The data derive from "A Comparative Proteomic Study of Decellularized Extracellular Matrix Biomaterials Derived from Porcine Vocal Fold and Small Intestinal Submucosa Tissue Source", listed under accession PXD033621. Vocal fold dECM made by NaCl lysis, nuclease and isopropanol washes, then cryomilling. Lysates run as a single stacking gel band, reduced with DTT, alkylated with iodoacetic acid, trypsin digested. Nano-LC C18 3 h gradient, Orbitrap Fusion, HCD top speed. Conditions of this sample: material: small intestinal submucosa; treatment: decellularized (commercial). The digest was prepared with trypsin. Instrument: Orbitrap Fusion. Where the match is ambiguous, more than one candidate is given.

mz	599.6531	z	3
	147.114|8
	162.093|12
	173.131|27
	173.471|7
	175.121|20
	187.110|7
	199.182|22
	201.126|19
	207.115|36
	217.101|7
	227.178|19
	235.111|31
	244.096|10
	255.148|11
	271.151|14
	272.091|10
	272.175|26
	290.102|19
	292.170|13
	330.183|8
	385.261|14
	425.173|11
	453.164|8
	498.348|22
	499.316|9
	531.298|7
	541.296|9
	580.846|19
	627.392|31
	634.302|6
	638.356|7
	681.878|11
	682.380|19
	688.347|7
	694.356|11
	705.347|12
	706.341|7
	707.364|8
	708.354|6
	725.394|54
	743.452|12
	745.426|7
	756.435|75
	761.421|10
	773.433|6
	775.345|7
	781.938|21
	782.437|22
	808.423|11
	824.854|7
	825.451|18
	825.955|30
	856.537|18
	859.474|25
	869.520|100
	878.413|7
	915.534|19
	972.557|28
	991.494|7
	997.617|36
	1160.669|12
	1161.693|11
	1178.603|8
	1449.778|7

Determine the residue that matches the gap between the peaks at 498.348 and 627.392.
Delta = 129.044; match: glutamate (E) (residue mass 129.043).

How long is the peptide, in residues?
A total of 15 residues.

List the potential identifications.
FSISSDYKLEEILPR [0.99]

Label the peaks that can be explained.
173.13 is int. SI-CO | 175.12 is y1 | 199.18 is int. IL-CO | 201.13 is int. SI | 207.12 is a2 | 217.10 is b2-H2O | 227.18 is int. IL | 235.11 is b2 | 255.15 is y2-NH3 | 272.09 is int. SSD-H2O | 272.18 is y2 | 290.10 is int. SSD | 292.17 is int. YK | 330.18 is b3-H2O | 385.26 is y3 | 453.16 is int. SSDY | 498.35 is y4 | 499.32 is y8^2+ | 580.85 is y9^2+ | 627.39 is y5 | 638.36 is y10^2+ | 681.88 is y11^2+ | 725.39 is y12^2+ | 756.44 is y6 | 781.94 is y13^2+ | 782.44 is y13^2+ M+1 | 825.45 is y14^2+ | 825.96 is y14^2+ M+1 | 869.52 is y7 | 997.62 is y8 | 1449.78 is y12

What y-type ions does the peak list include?
y1, y2, y3, y4, y5, y6, y7, y8, y9, y10, y11, y12, y13 and y14.

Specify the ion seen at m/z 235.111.
Ion: b2. m/z: 235.111. Corresponds to the first 2 residues (FS), charge 1+.

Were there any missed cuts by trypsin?
The enzyme failed to cut after K8, giving a count of 1.